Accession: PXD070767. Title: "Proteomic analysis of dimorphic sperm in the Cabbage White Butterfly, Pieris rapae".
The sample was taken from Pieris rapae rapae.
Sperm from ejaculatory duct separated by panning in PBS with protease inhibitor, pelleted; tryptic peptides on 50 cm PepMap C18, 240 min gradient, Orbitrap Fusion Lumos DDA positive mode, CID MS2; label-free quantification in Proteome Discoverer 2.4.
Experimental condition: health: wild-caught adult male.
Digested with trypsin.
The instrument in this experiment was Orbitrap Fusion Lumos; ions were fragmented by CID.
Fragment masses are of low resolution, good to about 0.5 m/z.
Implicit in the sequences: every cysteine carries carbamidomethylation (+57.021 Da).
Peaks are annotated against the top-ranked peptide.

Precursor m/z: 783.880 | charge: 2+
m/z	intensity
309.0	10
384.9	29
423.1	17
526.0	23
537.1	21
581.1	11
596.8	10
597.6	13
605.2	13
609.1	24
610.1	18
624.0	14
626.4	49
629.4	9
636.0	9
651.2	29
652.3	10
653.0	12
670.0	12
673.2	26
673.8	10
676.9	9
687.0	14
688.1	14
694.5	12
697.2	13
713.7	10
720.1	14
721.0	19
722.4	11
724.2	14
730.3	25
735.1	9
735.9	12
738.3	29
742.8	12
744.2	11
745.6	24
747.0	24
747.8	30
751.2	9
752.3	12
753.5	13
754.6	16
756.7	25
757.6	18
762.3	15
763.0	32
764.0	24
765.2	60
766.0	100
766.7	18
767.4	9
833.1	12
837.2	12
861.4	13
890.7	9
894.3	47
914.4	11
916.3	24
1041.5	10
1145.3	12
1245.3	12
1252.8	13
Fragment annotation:
y3 423.1
y5 651.2
y6 837.2
y7 894.3
y10^2 626.4
b5 526.0
b6 673.2
b7 730.3
b8 916.3
y5 13C 652.3
Top candidate: [Acetyl]-ASDPLFGWDLTFR (very high)
Calculated monoisotopic mass: 1565.7514 Da
Intensity explained: 22%
Backbone bonds with an ion: 6 of 12
Residues the ladder does not order: A1-D3, P4-L5, D9-L10, T11-R13